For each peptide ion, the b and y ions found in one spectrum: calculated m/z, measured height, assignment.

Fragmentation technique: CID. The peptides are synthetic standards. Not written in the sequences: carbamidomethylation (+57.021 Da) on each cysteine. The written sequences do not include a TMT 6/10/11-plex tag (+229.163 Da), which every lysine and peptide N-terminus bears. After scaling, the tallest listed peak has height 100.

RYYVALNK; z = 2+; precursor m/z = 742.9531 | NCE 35
* 376.276 -> 66 "y1"
* 386.271 -> 40 "b1"
* 387.258 -> 3 "y5++"
* 468.789 -> 2 "y6++"
* 490.319 -> 35 "y2"
* 498.297 -> 5 "b6++"
* 549.335 -> 7 "b2"
* 550.321 -> 6 "y7++"
* 555.319 -> 3 "b7++"
* 603.403 -> 41 "y3"
* 674.440 -> 64 "y4"
* 712.398 -> 77 "b3"
* 773.508 -> 28 "y5"
* 811.466 -> 22 "b4"
* 882.503 -> 26 "b5"
* 936.572 -> 29 "y6"
* 995.588 -> 29 "b6"
* 1099.635 -> 100 "y7"
* 1109.630 -> 34 "b7"

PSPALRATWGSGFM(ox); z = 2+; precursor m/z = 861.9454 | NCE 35
* 313.122 -> 2 "y2"
* 414.255 -> 19 "b2"
* 457.175 -> 7 "y4"
* 461.787 -> 2 "b7++"
* 512.311 -> 5 "b8++"
* 514.197 -> 5 "y5"
* 571.277 -> 47 "y10++"
* 582.345 -> 7 "b4"
* 605.351 -> 7 "b9++"
* 606.795 -> 2 "y11++"
* 633.861 -> 9 "b10++"
* 655.322 -> 21 "y12++"
* 677.377 -> 14 "b11++"
* 695.429 -> 7 "b5"
* 698.838 -> 2 "y13++"
* 700.276 -> 14 "y6"
* 705.888 -> 33 "b12++"
* 779.422 -> 100 "b13++"
* 801.324 -> 9 "y7"
* 851.530 -> 2 "b6"
* 922.567 -> 5 "b7"
* 1023.615 -> 9 "b8"
* 1028.462 -> 5 "y9"
* 1209.694 -> 7 "b9"
* 1266.716 -> 9 "b10"
* 1309.636 -> 14 "y12"
* 1353.748 -> 2 "b11"
* 1396.668 -> 2 "y13"
* 1410.769 -> 5 "b12"
* 1557.838 -> 2 "b13"

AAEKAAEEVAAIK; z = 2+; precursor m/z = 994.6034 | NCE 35
* 301.207 -> 7 "b1"
* 372.244 -> 8 "b2"
* 376.276 -> 97 "y1"
* 430.276 -> 2 "y6++"
* 489.360 -> 60 "y2"
* 500.813 -> 7 "b6++"
* 501.287 -> 24 "b3"
* 530.316 -> 1 "y8++"
* 560.397 -> 66 "y3"
* 565.335 -> 15 "b7++"
* 565.835 -> 5 "y9++"
* 629.856 -> 59 "b8++"
* 631.434 -> 66 "y4"
* 679.390 -> 42 "b9++"
* 714.909 -> 84 "b10++"
* 730.502 -> 58 "y5"
* 744.464 -> 55 "y10++"
* 750.427 -> 100 "b11++"
* 806.969 -> 30 "b12++"
* 808.985 -> 18 "y11++"
* 844.503 -> 77 "y12++"
* 858.545 -> 82 "b4"
* 859.545 -> 79 "y6"
* 929.582 -> 68 "b5"
* 1000.619 -> 33 "b6"
* 1059.625 -> 56 "y8"
* 1129.662 -> 77 "b7"
* 1130.662 -> 92 "y9"
* 1258.704 -> 94 "b8"
* 1357.773 -> 85 "b9"
* 1428.810 -> 91 "b10"
* 1487.920 -> 25 "y10"
* 1499.847 -> 99 "b11"
* 1612.931 -> 88 "b12"
* 1616.962 -> 10 "y11"
* 1688.000 -> 13 "y12"

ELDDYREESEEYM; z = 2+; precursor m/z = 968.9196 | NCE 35
* 359.213 -> 7 "b1"
* 472.297 -> 5 "b2"
* 511.261 -> 2 "b6++"
* 575.783 -> 2 "b7++"
* 587.324 -> 31 "b3"
* 640.304 -> 13 "b8++"
* 683.820 -> 2 "b9++"
* 702.351 -> 100 "b4"
* 733.275 -> 1 "y11++"
* 748.341 -> 22 "b10++"
* 812.862 -> 52 "b11++"
* 865.414 -> 4 "b5"
* 894.394 -> 40 "b12++"
* 1021.515 -> 2 "b6"
* 1072.425 -> 2 "y8"
* 1150.558 -> 2 "b7"
* 1235.489 -> 91 "y9"
* 1279.600 -> 2 "b8"
* 1350.515 -> 20 "y10"
* 1465.542 -> 3 "y11"
* 1495.675 -> 2 "b10"
* 1578.626 -> 5 "y12"
* 1624.718 -> 2 "b11"

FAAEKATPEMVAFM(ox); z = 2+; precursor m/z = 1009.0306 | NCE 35
* 313.122 -> 3 "y2"
* 377.239 -> 2 "b1"
* 384.159 -> 2 "y3"
* 448.276 -> 3 "b2"
* 483.227 -> 3 "y4"
* 519.313 -> 1 "b3"
* 589.353 -> 5 "b7++"
* 637.879 -> 2 "b8++"
* 648.355 -> 8 "b4"
* 685.357 -> 3 "y10++"
* 702.400 -> 18 "b9++"
* 743.310 -> 2 "y6"
* 749.878 -> 5 "y11++"
* 767.921 -> 39 "b10++"
* 785.396 -> 2 "y12++"
* 817.455 -> 71 "b11++"
* 820.915 -> 11 "y13++"
* 840.363 -> 12 "y7"
* 852.973 -> 100 "b12++"
* 941.411 -> 3 "y8"
* 1076.651 -> 6 "b6"
* 1177.698 -> 20 "b7"
* 1274.751 -> 1 "b8"
* 1403.793 -> 2 "b9"
* 1633.902 -> 3 "b11"
* 1704.939 -> 2 "b12"

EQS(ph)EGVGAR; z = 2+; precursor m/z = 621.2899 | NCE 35
* 230.137 -> 9 "y5++"
* 246.156 -> 2 "y2"
* 303.178 -> 12 "y3"
* 359.213 -> 8 "b1"
* 378.158 -> 1 "y7++"
* 402.246 -> 5 "y4"
* 442.187 -> 3 "y8++"
* 459.267 -> 31 "y5"
* 487.271 -> 8 "b2"
* 588.310 -> 100 "y6"
* 654.270 -> 1 "b3"
* 755.308 -> 5 "y7"
* 783.312 -> 6 "b4"
* 840.334 -> 5 "b5"
* 883.367 -> 3 "y8"
* 939.402 -> 14 "b6"
* 996.424 -> 4 "b7"
* 1067.461 -> 6 "b8"

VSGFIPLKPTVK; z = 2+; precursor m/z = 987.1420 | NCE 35
* 329.239 -> 5 "b1"
* 376.276 -> 8 "y1"
* 416.271 -> 4 "b2"
* 473.292 -> 8 "b3"
* 475.344 -> 4 "y2"
* 576.392 -> 2 "y3"
* 620.361 -> 66 "b4"
* 620.923 -> 17 "y7++"
* 650.923 -> 7 "b8++"
* 673.445 -> 46 "y4"
* 677.465 -> 5 "y8++"
* 733.445 -> 68 "b5"
* 749.974 -> 4 "b10++"
* 751.000 -> 2 "y9++"
* 779.510 -> 3 "y10++"
* 799.508 -> 8 "b11++"
* 823.026 -> 12 "y11++"
* 830.497 -> 2 "b6"
* 943.581 -> 10 "b7"
* 1030.703 -> 11 "y5"
* 1143.786 -> 2 "y6"
* 1240.839 -> 100 "y7"
* 1300.839 -> 30 "b8"
* 1353.923 -> 10 "y8"
* 1498.940 -> 1 "b10"
* 1500.992 -> 1 "y9"
* 1558.013 -> 3 "y10"
* 1598.008 -> 5 "b11"
* 1645.045 -> 10 "y11"

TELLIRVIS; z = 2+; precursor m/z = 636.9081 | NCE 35
* 331.218 -> 6 "b1"
* 460.260 -> 21 "b2"
* 474.303 -> 5 "y4"
* 478.311 -> 95 "b6++"
* 527.845 -> 68 "b7++"
* 573.345 -> 14 "b3"
* 584.387 -> 100 "b8++"
* 587.388 -> 6 "y5"
* 686.429 -> 40 "b4"
* 700.472 -> 7 "y6"
* 799.513 -> 14 "b5"
* 813.556 -> 20 "y7"
* 942.598 -> 11 "y8"
* 1054.682 -> 3 "b7"